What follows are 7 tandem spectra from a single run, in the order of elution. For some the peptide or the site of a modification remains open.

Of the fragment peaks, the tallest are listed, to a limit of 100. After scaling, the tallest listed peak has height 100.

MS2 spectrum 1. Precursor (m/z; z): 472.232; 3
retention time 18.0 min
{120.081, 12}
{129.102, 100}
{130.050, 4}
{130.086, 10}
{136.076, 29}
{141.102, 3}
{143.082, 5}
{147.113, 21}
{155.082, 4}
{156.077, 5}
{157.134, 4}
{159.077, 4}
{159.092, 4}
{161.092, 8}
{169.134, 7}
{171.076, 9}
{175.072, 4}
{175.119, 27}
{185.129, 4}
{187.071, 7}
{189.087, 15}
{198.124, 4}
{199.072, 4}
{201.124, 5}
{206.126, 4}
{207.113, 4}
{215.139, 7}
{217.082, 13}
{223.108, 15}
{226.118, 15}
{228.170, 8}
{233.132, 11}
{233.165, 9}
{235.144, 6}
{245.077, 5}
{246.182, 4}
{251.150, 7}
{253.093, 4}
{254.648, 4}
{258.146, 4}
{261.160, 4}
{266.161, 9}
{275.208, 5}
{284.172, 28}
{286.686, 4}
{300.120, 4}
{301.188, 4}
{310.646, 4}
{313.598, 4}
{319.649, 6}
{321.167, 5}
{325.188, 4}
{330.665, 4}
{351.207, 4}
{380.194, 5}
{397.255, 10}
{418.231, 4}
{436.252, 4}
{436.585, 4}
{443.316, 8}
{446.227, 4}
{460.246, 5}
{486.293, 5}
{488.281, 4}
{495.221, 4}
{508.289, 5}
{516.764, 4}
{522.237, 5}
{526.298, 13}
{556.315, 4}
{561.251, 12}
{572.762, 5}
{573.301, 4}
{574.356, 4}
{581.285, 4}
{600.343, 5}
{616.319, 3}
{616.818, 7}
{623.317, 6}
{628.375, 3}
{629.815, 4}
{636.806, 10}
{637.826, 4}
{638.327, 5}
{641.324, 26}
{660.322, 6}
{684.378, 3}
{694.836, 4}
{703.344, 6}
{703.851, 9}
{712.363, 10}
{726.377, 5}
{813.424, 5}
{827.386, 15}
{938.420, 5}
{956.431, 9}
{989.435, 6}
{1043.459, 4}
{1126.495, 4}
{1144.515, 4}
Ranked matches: {"[+43.0058]-VKTSEDADELHK": "99%"}
Chemical formula: C58H95N17O24
Peak identities: 129.102 y1-H2O | 130.086 y1-NH3 | 143.082 b1 | 147.113 y1 | 254.648 y4-H2O²⁺ | 266.161 y2-H2O | 284.172 y2 | 321.167 y5²⁺ | 380.194 int(ELH) | 397.255 y3 | 446.227 int(KTSE) | 495.221 int(DELH) | 508.289 y4-H2O | 522.237 y9²⁺ | 526.298 y4 | 572.762 y10²⁺ | 623.317 y5-H2O | 636.806 y11²⁺ | 641.324 y5 | 712.363 y6 | 827.386 y7 | 938.420 y8-H2O | 956.431 y8 | 1043.459 y9 | 1126.495 y10-H2O | 1144.515 y10

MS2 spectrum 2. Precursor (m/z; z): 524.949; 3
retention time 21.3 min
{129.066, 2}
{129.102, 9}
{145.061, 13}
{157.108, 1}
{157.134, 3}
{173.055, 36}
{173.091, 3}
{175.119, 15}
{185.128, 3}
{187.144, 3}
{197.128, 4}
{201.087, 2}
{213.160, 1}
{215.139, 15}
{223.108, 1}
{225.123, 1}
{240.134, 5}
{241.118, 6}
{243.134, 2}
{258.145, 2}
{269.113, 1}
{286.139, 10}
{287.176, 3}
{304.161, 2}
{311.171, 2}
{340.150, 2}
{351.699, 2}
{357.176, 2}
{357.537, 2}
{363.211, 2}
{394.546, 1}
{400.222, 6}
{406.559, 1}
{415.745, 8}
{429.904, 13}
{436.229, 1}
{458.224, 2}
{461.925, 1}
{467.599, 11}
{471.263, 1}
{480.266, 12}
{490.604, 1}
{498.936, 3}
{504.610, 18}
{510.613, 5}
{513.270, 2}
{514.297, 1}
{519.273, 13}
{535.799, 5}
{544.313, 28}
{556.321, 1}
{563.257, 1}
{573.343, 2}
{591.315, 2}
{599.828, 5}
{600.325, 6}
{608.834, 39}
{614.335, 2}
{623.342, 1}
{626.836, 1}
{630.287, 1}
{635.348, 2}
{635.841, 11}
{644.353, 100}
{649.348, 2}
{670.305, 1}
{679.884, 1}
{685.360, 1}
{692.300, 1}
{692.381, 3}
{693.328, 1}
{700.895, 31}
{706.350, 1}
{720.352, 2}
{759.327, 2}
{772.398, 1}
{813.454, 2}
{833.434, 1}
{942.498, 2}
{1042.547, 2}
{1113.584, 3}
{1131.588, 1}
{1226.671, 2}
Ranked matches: {"[+43.0058]-EIAEKEKERIER": "99%"}
Chemical formula: C65H113N21O24
Peak identities: 145.061 a1 | 157.108 y1-H2O | 157.134 int(IA-CO) | 173.055 b1 | 173.091 int(AE-CO) | 175.119 y1 | 185.128 int(IA) | 201.087 int(AE) | 215.139 int(IE-CO) | 225.123 int(IE-H2O) | 243.134 int(IE) | 258.145 a2 | 286.139 b2 | 287.176 y4²⁺ | 304.161 y2 | 351.699 y5²⁺ | 357.176 b3 | 400.222 y3-NH3 | 415.745 y6²⁺ | 429.904 y10³⁺ | 436.229 b7²⁺ | 458.224 int(AEKE) | 467.599 y11³⁺ | 471.263 y7-H2O²⁺ | 480.266 y7²⁺ | 519.273 precursor-NH3³⁺ | 535.799 y8-NH3²⁺ | 544.313 y8²⁺ | 556.321 y4-NH3 | 573.343 y4 | 599.828 y9-H2O²⁺ | 600.325 y9-NH3²⁺ | 608.834 y9²⁺ | 635.348 b10²⁺ | 635.841 y10-NH3²⁺ | 644.353 y10²⁺ | 685.360 y5-NH3 | 692.381 y11-NH3²⁺ | 700.895 y11²⁺ | 813.454 y6-NH3 | 942.498 y7-NH3

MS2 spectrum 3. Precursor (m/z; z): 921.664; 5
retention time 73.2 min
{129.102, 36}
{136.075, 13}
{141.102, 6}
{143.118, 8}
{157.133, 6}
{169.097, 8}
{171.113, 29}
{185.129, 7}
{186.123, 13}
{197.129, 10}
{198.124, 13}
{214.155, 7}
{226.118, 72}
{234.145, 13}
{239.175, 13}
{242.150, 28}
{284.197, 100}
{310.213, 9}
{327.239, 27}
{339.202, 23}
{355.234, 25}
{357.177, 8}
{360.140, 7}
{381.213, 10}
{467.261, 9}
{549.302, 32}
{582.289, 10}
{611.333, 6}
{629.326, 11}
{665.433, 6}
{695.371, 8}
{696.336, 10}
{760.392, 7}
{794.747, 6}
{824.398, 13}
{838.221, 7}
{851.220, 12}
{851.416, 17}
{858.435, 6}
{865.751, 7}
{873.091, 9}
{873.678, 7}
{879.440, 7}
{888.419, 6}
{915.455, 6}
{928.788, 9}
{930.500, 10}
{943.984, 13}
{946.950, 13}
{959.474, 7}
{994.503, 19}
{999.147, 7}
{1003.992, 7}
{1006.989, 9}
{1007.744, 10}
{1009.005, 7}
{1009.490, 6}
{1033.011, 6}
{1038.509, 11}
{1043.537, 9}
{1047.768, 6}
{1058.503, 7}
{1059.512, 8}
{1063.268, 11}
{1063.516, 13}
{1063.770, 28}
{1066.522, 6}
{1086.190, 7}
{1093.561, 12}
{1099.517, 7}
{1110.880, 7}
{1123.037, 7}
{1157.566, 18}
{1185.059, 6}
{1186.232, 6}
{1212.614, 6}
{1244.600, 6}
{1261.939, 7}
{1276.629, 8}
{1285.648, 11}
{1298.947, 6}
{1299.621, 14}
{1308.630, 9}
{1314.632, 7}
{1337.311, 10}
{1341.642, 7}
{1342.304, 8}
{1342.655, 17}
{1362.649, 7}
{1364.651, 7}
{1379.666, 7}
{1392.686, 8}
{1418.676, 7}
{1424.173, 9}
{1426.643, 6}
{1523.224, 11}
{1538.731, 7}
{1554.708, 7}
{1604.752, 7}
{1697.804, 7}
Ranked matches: {"LGLAPQIQDLYGKVDFTEEEINNMKTELEKYGIQM[+15.9949]PAFSK": "99%"}
Chemical formula: C206H323N49O66S2
Peak identities: 129.102 y1-H2O | 136.075 immonium Y | 143.118 a2 | 171.113 b2 | 234.145 y2 | 242.150 int(GLA) | 284.197 b3 | 327.239 a4 | 339.202 int(PQI) | 355.234 b4 | 357.177 int(IQD) | 360.140 int(TEE) | 381.213 y3 | 467.261 int(PQIQ) | 549.302 y5 | 582.289 int(PQIQD) | 629.326 y16³⁺ | 695.371 int(PQIQDL) | 696.336 y6 | 760.392 y7-CH4SO | 824.398 y7 | 879.440 y15²⁺ | 930.500 b17²⁺ | 994.503 y9 | 1009.005 y17²⁺ | 1093.561 y10-CH4SO | 1123.037 y19²⁺ | 1157.566 y10 | 1261.939 y32³⁺ | 1276.629 y22-CH4SO²⁺ | 1285.648 y11 | 1299.621 y22-H2O²⁺ | 1308.630 y22²⁺ | 1342.304 y34³⁺ | 1364.651 y23-NH3²⁺ | 1554.708 y26²⁺

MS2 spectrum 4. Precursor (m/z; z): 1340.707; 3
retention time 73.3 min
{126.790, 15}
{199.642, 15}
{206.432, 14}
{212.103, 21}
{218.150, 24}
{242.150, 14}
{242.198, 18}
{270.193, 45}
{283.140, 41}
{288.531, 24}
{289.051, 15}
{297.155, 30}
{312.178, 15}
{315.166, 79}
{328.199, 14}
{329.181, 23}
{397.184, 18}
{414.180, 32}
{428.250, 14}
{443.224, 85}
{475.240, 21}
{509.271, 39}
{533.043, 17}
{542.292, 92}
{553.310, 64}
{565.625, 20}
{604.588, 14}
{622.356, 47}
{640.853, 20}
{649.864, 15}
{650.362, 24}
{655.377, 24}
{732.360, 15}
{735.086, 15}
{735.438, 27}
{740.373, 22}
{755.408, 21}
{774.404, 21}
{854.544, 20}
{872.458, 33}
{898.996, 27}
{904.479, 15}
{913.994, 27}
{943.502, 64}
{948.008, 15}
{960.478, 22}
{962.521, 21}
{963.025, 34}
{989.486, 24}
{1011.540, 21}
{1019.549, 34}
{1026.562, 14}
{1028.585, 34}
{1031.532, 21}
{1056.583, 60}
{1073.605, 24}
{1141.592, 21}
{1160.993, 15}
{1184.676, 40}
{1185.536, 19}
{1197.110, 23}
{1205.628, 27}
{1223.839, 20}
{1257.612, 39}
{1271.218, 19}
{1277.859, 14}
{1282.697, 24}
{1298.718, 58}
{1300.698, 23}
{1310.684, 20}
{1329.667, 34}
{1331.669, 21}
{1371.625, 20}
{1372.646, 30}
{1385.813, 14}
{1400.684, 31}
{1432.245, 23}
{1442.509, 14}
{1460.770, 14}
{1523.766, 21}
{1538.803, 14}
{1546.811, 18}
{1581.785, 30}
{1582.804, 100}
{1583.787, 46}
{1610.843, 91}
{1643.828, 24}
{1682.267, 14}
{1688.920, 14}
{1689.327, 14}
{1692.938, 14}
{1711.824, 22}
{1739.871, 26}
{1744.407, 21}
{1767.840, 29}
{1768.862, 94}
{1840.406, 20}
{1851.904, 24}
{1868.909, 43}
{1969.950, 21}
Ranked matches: {"RIPADTFAALKNPNAMLVNLEEPLASTYQDILYQAK via the M+1 peak": "90%"}
Chemical formula: C181H288N46O55S
Peak identities: 218.150 y2 | 242.198 a2 | 270.193 b2 | 283.140 int(PNA) | 328.199 y3-H2O | 329.181 y3-NH3 | 397.184 int(NPNA) | 414.180 int(PNAM) | 509.271 y4 | 553.310 b5 | 622.356 y5 | 640.853 b12-H2O²⁺ | 649.864 b12²⁺ | 650.362 b12²⁺ M+1 | 735.438 y6 | 755.408 b14²⁺ | 872.458 b8 | 904.479 b17-NH3²⁺ | 943.502 b9 | 962.521 b18²⁺ | 963.025 b18²⁺ M+1 | 1019.549 b19²⁺ | 1028.585 a10 | 1056.583 b10 | 1141.592 y9 | 1184.676 b11 | 1298.718 b12 | 1329.667 y11 | 1538.803 y27²⁺ | 1610.843 y14 | 1739.871 y15 | 1851.904 y16-NH3 | 1868.909 y16

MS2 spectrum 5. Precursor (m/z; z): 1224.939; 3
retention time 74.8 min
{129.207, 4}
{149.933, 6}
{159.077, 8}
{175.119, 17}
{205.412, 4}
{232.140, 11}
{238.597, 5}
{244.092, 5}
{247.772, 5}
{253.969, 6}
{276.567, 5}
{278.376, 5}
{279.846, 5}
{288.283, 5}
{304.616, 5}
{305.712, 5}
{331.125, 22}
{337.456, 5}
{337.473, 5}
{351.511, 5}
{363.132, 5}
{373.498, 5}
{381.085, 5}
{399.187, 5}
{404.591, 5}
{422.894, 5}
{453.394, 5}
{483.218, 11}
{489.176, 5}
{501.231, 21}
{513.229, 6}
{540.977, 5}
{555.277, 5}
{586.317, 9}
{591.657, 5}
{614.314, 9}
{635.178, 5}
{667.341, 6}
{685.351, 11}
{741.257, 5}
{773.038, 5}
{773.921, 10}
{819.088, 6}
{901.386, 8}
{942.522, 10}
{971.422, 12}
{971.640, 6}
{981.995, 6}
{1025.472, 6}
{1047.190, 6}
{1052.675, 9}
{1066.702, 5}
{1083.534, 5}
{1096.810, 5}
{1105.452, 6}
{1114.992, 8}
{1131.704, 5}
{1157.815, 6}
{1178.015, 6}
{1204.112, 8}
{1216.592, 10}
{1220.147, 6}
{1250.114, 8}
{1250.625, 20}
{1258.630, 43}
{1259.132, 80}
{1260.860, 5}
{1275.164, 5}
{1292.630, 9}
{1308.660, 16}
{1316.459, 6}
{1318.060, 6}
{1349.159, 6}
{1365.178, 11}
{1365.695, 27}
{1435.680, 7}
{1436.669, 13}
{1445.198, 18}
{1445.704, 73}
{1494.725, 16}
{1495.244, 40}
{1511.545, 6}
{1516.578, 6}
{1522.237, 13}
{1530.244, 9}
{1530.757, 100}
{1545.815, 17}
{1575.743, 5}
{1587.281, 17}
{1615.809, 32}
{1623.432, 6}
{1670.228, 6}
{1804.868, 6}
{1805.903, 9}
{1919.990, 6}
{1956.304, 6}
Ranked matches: {"SAGDLGIAVC[+57.0215]NVPAASVEETADSTLC[+57.0215]HILNLYRR": "90%"}
Chemical formula: C155H254N46O53S2
Peak identities: 159.077 b2 | 175.119 y1 | 244.092 int(AGD) | 331.125 b4 | 483.218 b6-H2O | 501.231 b6 | 555.277 int(PAASVE) | 586.317 a7 | 614.314 b7 | 667.341 b8-H2O | 685.351 b8 | 1250.114 y22-NH3²⁺ | 1250.625 y22-NH3²⁺ M+1 | 1258.630 y22²⁺ | 1259.132 y22²⁺ M+1 | 1365.178 y24²⁺ | 1445.198 y25²⁺ | 1494.725 y26²⁺ | 1530.244 y27²⁺ | 1545.815 y12

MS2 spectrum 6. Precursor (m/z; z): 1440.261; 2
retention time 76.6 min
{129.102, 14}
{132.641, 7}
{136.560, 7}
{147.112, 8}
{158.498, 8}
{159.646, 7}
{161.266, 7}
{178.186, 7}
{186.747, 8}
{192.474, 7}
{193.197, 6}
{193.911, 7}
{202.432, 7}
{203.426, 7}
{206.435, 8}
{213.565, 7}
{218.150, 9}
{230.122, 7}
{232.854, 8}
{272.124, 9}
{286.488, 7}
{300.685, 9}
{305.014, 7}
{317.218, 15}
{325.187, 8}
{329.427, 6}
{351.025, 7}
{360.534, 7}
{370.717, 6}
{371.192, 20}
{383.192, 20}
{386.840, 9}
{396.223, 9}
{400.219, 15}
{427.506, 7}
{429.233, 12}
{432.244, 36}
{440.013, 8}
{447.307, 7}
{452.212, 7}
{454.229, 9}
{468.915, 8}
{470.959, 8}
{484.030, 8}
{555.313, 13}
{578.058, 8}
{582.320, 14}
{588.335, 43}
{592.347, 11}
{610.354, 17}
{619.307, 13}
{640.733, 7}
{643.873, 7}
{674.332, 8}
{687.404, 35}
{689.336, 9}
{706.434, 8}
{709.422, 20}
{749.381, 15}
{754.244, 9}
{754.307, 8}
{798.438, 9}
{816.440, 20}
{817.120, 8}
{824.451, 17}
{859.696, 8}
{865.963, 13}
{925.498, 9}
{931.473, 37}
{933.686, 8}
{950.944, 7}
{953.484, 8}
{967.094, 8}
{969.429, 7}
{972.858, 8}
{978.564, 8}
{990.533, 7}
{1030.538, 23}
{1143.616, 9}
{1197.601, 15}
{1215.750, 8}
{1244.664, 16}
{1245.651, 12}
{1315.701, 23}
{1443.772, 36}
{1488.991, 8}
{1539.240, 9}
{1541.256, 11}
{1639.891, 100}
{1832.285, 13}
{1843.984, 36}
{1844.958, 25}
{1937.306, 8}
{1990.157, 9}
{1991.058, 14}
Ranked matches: {"[+43.0058]-KLDSLTTSFGFPVGAATLVDEVGVDVAK": "80%", "K[+43.0058]LDSLTTSFGFPVGAATLVDEVGVDVAK": "15%"}
Peak identities (best match): 129.102 y1-H2O | 147.112 y1 | 218.150 y2 | 272.124 int(GVD) | 317.218 y3 | 325.187 int(PVGA) | 371.192 int(VGVD) | 383.192 b3-NH3 | 396.223 int(PVGAA) | 400.219 b3 | 429.233 int(LDSL) | 432.244 y4 | 582.320 b5-H2O | 588.335 y6 | 687.404 y7 | 798.438 y8-H2O | 816.440 y8 | 925.498 b18²⁺ | 931.473 y9 | 1030.538 y10 | 1143.616 y11 | 1244.664 y12 | 1315.701 y13 | 1443.772 y15 | 1639.891 y17 | 1843.984 y19 | 1991.058 y20

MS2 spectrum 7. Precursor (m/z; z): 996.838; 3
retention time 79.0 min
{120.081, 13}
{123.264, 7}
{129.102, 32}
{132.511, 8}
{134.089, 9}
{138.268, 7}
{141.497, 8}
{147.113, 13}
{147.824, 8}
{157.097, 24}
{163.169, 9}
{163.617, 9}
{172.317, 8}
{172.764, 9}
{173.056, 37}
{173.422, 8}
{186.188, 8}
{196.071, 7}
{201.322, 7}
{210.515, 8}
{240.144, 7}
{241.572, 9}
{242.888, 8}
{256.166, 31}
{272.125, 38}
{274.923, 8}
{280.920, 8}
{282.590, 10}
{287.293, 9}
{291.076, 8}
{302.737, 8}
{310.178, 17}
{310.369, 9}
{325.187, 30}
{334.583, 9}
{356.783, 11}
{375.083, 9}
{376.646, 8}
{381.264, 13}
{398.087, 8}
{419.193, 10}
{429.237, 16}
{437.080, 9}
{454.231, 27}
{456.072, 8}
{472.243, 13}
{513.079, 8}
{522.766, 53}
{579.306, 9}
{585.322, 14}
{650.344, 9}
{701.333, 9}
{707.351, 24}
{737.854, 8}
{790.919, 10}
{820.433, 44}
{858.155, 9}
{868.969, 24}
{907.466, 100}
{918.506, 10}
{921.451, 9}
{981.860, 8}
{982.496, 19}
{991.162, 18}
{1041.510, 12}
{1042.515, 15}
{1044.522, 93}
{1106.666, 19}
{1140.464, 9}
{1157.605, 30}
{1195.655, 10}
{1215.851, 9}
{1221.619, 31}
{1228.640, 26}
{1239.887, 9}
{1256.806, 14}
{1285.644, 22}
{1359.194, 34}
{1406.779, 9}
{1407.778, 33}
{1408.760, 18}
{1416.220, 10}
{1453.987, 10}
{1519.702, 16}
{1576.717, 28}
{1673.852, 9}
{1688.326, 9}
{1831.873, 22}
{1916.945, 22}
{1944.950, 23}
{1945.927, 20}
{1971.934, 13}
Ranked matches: {"[+43.0058]-EVFQTASERVEAEGLAALHSLTAC[+57.0215]LSR": "90%"}
Chemical formula: C126H206N38O44S
Peak identities: 120.081 immonium F | 173.056 b1 | 256.166 int(LAA) | 272.125 b2 | 419.193 b3 | 454.231 y8²⁺ | 522.766 y9²⁺ | 579.306 y10²⁺ | 650.344 y12²⁺ | 701.333 b6-H2O | 707.351 y6 | 790.919 y15-H2O²⁺ | 820.433 y7 | 907.466 y8 | 991.162 precursor-NH3³⁺ | 1041.510 b19²⁺ | 1044.522 y9 | 1157.605 y10 | 1221.619 y23²⁺ | 1228.640 y11 | 1285.644 y24²⁺ | 1359.194 y25²⁺ | 1519.702 b13 | 1576.717 b14 | 1831.873 b17 | 1944.950 b18

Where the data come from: Species of origin: Homo sapiens. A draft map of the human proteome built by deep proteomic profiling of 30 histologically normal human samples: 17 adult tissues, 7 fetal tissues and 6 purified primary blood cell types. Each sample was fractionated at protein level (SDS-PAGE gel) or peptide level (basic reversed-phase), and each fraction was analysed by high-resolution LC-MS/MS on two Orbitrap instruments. Sample conditions: clinical group: histologically normal; time: fetal; material: testis; extract: basic reversed-phase peptide fractionation; method: basic reversed-phase fractionation, LTQ Orbitrap Elite; fraction: 01. The enzyme used for digestion was trypsin. Ions fragmented via HCD.